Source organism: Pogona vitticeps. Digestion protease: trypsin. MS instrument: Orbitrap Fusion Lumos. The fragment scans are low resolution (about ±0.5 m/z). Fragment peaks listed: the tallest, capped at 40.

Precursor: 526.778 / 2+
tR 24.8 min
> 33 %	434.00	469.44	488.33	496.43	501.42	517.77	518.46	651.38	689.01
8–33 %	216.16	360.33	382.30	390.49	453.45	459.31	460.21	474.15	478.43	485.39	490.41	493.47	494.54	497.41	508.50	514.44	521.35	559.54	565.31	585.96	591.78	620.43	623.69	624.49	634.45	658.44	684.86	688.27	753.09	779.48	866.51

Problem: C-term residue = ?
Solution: It is arginine (R).

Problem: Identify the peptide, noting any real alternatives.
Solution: DASKYKANR
Probability: 99%

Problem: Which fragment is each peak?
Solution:
mz,ion
651.38,y5
469.44,y8^2+
434.00,y7^2+
488.33,y4
517.77,prec-H2O^2+
866.51,y7
390.49,y6^2+
779.48,y6
360.33,y3
565.31,b5

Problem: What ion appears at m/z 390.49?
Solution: The signal at m/z 390.49 corresponds to y6^2+, namely the last 6 residues (KYKANR), charge 2+.

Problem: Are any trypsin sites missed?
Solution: 2, on the C-terminal side of K4 and K6.